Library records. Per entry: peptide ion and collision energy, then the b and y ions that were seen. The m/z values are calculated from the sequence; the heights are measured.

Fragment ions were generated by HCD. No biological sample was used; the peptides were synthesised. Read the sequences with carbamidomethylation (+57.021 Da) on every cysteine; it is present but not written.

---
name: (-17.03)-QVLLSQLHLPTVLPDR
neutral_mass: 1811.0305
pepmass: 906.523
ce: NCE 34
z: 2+
mass: [175.119, 290.146, 324.192, 387.199, 437.276, 500.283, 524.308, 580.843, 599.351, 644.872, 652.366, 688.388, 700.399, 744.930, 765.451, 797.452, 801.472, 902.509, 910.536, 1015.594, 1047.595, 1160.679, 1288.737, 1312.762, 1375.769, 1425.846, 1488.853]
I: [23, 1, 26, 28, 38, 15, 19, 1, 3, 1, 6, 6, 3, 3, 12, 100, 2, 27, 31, 15, 34, 12, 5, 1, 10, 2, 1]
assignment: ["y1", "y2", "b3", "y3", "b4", "y4", "b5", "y10 2+", "y5", "y11 2+", "b6", "y12 2+", "y6", "y13 2+", "b7", "y7", "y14 2+", "b8", "y8", "b9", "y9", "y10", "y11", "b12", "y12", "b13", "y13"]

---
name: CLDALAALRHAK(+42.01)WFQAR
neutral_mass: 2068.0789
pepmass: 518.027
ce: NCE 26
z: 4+
mass: [246.156, 274.122, 374.215, 474.756, 499.613, 521.283, 537.307, 560.986, 599.329, 637.023, 677.878, 707.362, 713.397, 748.915]
I: [6, 5, 4, 4, 5, 6, 21, 7, 100, 18, 16, 13, 18, 30]
assignment: ["y2", "b2", "y3", "y7 2+", "y12 3+", "y4", "y13 3+", "y14 3+", "y15 3+", "y16 3+", "y10 2+", "y5", "y11 2+", "y12 2+"]

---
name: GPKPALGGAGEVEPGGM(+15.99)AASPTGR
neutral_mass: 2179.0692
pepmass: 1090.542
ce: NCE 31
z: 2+
mass: [155.081, 175.119, 232.140, 283.176, 333.188, 380.229, 430.241, 451.266, 517.273, 564.350, 588.310, 621.372, 659.347, 678.393, 749.430, 806.452, 863.404, 865.412, 920.425, 935.495, 949.457, 1013.505, 1017.478, 1034.563, 1146.521, 1163.605, 1245.589, 1374.632, 1431.653, 1502.690, 1559.712, 1616.733, 1663.811, 1729.817, 1897.907]
I: [58, 8, 6, 80, 3, 11, 49, 24, 30, 65, 12, 22, 15, 12, 28, 5, 5, 4, 4, 22, 54, 22, 100, 21, 33, 54, 20, 6, 25, 8, 19, 43, 3, 8, 25]
assignment: ["b2", "y1", "y2", "b3", "y3", "b4", "y4", "b5", "y5", "b6", "y6", "b7", "y7", "b8", "b9", "b10", "y9", "y19 2+", "y10", "b11", "y21 2+", "y22 2+", "y11", "b12", "y12", "b13", "y13", "y14", "y15", "y16", "y17", "y18", "b19", "y19", "y21"]

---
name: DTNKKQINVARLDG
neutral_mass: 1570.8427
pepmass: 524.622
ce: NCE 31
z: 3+
mass: [191.066, 217.082, 230.114, 315.682, 358.190, 414.732, 460.251, 471.754, 521.288, 531.289, 557.322, 587.315, 621.370, 630.357, 678.391, 715.373, 728.915, 744.400, 828.457, 857.484, 985.543]
I: [5, 21, 5, 5, 9, 18, 9, 7, 4, 100, 12, 16, 25, 72, 46, 16, 5, 79, 5, 16, 7]
assignment: ["y2", "b2", "b4 2+", "y6 2+", "b6 2+", "b7 2+", "y4", "b8 2+", "b9 2+", "y5", "y10 2+", "b5", "y11 2+", "y6", "y12 2+", "b6", "y13 2+", "y7", "b7", "y8", "y9"]

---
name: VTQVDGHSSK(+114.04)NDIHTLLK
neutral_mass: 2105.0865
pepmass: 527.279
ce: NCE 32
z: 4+
mass: [147.113, 187.144, 201.123, 260.197, 306.197, 329.182, 362.739, 373.281, 474.329, 477.274, 502.939, 521.946, 560.288, 593.311, 598.343, 611.388, 616.306, 634.305, 635.997, 641.859, 669.680, 685.375, 724.472, 753.905, 782.416, 824.390, 839.499, 839.929, 889.463, 953.541, 1195.679, 1369.743]
I: [100, 7, 74, 31, 23, 16, 31, 18, 37, 6, 10, 25, 45, 61, 6, 54, 8, 11, 11, 14, 22, 38, 28, 18, 37, 10, 22, 76, 92, 21, 5, 7]
assignment: ["y1", "y3 2+", "b2", "y2", "y5 2+", "b3", "y6 2+", "y3", "y4", "y8 2+", "y12 3+", "y13 3+", "y14 3+", "y15 3+", "y9 2+", "y5", "b16 3+", "b11 2+", "y16 3+", "y10 2+", "y17 3+", "y11 2+", "y6", "y12 2+", "y13 2+", "b8", "y7", "y14 2+", "y15 2+", "y8", "y9", "y11"]

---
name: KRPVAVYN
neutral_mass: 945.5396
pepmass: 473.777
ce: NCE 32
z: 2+
mass: [133.061, 276.684, 285.203, 296.124, 326.219, 407.750, 481.325, 552.362, 651.430, 814.493]
I: [68, 3, 12, 41, 12, 4, 8, 40, 100, 47]
assignment: ["y1", "b5 2+", "b2", "y2", "b6 2+", "b7 2+", "b4", "b5", "b6", "b7"]

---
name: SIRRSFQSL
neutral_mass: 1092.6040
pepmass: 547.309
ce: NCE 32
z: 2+
mass: [132.102, 201.123, 219.134, 374.217, 438.246, 447.251, 481.762, 737.394]
I: [63, 42, 100, 69, 28, 39, 37, 35]
assignment: ["y1", "b2", "y2", "b6 2+", "b7 2+", "y7 2+", "b8 2+", "y6"]

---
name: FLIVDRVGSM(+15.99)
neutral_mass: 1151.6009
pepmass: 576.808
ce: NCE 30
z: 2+
mass: [166.053, 253.085, 261.160, 310.107, 374.244, 390.189, 409.175, 446.731, 473.312, 565.276, 680.303, 744.440, 779.372, 843.509, 892.456, 900.530, 987.562, 1005.540]
I: [7, 6, 91, 5, 15, 2, 3, 7, 1, 6, 44, 4, 95, 3, 100, 3, 3, 8]
assignment: ["y1", "y2", "b2", "y3", "b3", "y7 2+", "y4", "y8 2+", "b4", "y5", "y6", "b6", "y7", "b7", "y8", "b8", "b9", "y9"]

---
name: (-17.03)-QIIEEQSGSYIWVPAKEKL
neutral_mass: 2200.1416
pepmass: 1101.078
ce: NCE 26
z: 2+
mass: [260.197, 338.207, 467.250, 517.334, 596.293, 685.424, 784.493, 803.435, 811.383, 867.957, 932.478, 955.437, 970.572, 1083.656, 1118.500, 1231.584, 1390.773, 1417.663, 1477.805, 1516.732, 1605.864]
I: [4, 9, 6, 4, 8, 100, 16, 4, 15, 5, 8, 5, 16, 4, 3, 10, 10, 7, 10, 5, 4]
assignment: ["y2", "b3", "b4", "y4", "b5", "y6", "y7", "y14 2+", "b7", "y15 2+", "y16 2+", "b9", "y8", "y9", "b10", "b11", "y12", "b12", "y13", "b13", "y14"]

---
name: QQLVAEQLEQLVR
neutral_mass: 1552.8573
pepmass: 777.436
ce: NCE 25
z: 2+
mass: [175.119, 257.124, 274.187, 370.208, 387.271, 469.277, 515.330, 540.314, 592.835, 644.373, 649.377, 669.357, 757.457, 885.515, 1014.558, 1085.595, 1184.663, 1297.747]
I: [15, 23, 10, 18, 8, 10, 13, 5, 5, 18, 5, 3, 18, 28, 41, 100, 41, 36]
assignment: ["y1", "b2", "y2", "b3", "y3", "b4", "y4", "b5", "y10 2+", "y5", "y11 2+", "b6", "y6", "y7", "y8", "y9", "y10", "y11"]

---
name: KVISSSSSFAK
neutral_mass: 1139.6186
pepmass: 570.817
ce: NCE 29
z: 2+
mass: [147.113, 218.150, 228.171, 341.255, 365.218, 428.287, 452.250, 515.319, 539.282, 626.314, 713.346, 776.415, 800.378, 913.463, 923.483, 994.520, 1012.531]
I: [7, 6, 13, 10, 3, 2, 2, 1, 3, 6, 12, 3, 49, 100, 4, 8, 37]
assignment: ["y1", "y2", "b2", "b3", "y3", "b4", "y4", "b5", "y5", "y6", "y7", "b8", "y8", "y9", "b9", "b10", "y10"]

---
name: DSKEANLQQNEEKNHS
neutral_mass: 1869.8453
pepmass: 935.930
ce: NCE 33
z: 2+
mass: [203.066, 243.109, 331.161, 357.152, 460.204, 485.247, 531.241, 614.289, 645.284, 706.332, 743.332, 757.858, 758.368, 770.853, 814.879, 834.900, 857.375, 878.416, 883.409, 886.427, 985.433, 1014.485, 1113.492, 1226.576, 1340.619, 1411.656]
I: [7, 100, 31, 62, 90, 48, 67, 40, 26, 14, 24, 10, 33, 24, 12, 33, 67, 88, 100, 24, 45, 10, 52, 31, 29, 26]
assignment: ["b2", "y2", "b3", "y3", "b4", "y4", "b5", "y5", "b6", "y12 2+", "y6", "b13 2+", "b7", "y13 2+", "b14 2+", "y14 2+", "y7", "y15 2+", "b15 2+", "b8", "y8", "b9", "y9", "y10", "y11", "y12"]

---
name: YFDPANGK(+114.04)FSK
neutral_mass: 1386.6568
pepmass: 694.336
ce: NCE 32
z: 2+
mass: [147.113, 234.145, 311.139, 381.213, 426.166, 481.756, 539.270, 594.256, 623.351, 680.373, 708.299, 794.416, 865.453, 962.505, 1077.532, 1224.601]
I: [5, 4, 16, 7, 20, 40, 8, 1, 4, 15, 1, 22, 18, 100, 45, 4]
assignment: ["y1", "y2", "b2", "y3", "b3", "y8 2+", "y9 2+", "b5", "y4", "y5", "b6", "y6", "y7", "y8", "y9", "y10"]